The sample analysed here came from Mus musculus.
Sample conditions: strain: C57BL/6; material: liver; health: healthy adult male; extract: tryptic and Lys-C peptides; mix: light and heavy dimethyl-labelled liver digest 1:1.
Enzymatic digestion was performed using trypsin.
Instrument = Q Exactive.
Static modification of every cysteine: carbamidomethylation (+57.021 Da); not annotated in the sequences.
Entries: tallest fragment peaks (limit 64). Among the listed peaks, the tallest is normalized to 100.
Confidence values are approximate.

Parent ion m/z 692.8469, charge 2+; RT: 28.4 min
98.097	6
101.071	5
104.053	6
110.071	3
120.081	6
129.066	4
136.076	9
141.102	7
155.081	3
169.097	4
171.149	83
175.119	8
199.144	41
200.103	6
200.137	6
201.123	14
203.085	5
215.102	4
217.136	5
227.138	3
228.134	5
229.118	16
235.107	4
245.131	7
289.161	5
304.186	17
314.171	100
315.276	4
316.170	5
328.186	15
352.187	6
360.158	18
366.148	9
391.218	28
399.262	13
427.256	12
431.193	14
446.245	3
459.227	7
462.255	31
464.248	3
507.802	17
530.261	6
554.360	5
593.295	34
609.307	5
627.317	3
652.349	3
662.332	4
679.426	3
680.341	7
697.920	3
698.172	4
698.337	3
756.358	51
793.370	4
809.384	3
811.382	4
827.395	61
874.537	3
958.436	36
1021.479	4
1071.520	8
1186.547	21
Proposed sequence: VVDLMAYMASK(me2)E
Confidence: good, 90%
Mods: dimethylation on K11 | Chemical formula: C61H101N13O19S2 | Theoretical neutral mass: 1383.6778 Da | Mass error: +1.0 ppm | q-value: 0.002
Peak identities:
104.05 → immonium M
136.08 → immonium Y
171.15 → a2
199.14 → b2
201.12 → internal-DL-CO
203.09 → internal-MA
215.10 → internal-VD
217.14 → internal-LM-CO
229.12 → internal-DL
235.11 → internal-AY
245.13 → internal-LM
304.19 → y2
314.17 → b3
316.17 → internal-LMA
328.19 → internal-VDL
360.16 → internal-DLM
366.15 → internal-MAY
391.22 → y3
399.26 → a4
427.26 → b4
431.19 → internal-DLMA
446.25 → internal-MASK(me2)
459.23 → internal-VDLM
462.26 → y4
593.30 → y5
756.36 → y6
809.38 → y7-H2O
827.40 → y7
958.44 → y8
1071.52 → y9
1186.55 → y10